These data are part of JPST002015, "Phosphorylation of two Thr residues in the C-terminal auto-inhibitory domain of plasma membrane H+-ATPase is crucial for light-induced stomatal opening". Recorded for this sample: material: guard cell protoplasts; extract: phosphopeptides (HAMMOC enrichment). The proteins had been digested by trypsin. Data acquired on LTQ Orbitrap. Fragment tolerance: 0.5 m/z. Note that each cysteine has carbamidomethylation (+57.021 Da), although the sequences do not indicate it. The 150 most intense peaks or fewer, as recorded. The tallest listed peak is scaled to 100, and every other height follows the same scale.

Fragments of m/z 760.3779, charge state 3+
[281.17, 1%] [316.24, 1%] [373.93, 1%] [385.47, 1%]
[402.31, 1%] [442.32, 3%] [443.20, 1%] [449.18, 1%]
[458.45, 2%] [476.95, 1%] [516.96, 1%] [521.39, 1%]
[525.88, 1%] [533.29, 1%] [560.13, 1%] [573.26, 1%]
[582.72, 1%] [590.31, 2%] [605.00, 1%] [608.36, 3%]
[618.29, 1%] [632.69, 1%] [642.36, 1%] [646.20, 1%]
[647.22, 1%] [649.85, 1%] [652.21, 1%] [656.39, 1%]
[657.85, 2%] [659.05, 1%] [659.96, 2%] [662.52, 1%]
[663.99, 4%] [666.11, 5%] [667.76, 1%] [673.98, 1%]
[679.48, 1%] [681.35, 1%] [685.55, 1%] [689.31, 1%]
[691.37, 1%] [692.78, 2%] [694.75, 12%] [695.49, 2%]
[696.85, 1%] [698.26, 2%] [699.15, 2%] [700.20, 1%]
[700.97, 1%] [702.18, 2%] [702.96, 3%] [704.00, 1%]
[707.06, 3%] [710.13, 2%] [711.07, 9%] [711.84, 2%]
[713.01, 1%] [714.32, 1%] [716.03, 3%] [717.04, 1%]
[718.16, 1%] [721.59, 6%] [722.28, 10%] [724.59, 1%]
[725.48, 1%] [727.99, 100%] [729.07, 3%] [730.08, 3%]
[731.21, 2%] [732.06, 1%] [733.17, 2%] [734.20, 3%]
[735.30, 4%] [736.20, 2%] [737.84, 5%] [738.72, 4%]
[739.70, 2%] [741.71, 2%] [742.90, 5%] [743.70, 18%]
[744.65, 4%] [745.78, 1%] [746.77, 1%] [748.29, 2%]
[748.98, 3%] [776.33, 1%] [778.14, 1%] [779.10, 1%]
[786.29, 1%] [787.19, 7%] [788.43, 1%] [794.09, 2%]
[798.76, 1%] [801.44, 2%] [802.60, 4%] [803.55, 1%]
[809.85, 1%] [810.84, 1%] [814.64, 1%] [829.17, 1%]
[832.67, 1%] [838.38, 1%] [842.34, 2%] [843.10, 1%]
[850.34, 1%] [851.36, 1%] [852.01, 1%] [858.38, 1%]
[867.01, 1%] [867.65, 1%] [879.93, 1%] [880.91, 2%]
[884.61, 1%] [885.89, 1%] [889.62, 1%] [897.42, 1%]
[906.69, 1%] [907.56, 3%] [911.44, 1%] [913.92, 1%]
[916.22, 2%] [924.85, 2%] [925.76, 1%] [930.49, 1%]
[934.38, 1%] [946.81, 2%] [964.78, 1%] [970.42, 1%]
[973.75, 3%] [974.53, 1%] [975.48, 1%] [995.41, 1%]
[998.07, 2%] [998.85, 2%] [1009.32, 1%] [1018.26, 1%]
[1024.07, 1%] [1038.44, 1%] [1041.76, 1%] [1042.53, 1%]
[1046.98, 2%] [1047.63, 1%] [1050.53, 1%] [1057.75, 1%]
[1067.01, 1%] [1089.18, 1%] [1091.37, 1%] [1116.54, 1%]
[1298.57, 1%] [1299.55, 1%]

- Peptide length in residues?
  20 residues.

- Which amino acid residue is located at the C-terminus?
  Lysine (K)

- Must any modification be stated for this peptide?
  Yes. Modification(s): phosphorylation on S12.

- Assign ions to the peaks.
  442.32 (y8²⁺), 743.70 (y13²⁺), 787.19 (y14²⁺), 973.75 (y17²⁺), 1046.98 (y18²⁺), 737.84 (y14-H3PO4²⁺), 802.60 (y15-H3PO4²⁺), 694.75 (y12²⁺ or y13-H3PO4²⁺), 727.99 (parent-H3PO4³⁺)

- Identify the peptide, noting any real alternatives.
  #1 VSFDEESPPKLS[+79.9663]PEAKPLTK | firm

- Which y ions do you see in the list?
  y8, y13, y14, y17 and y18.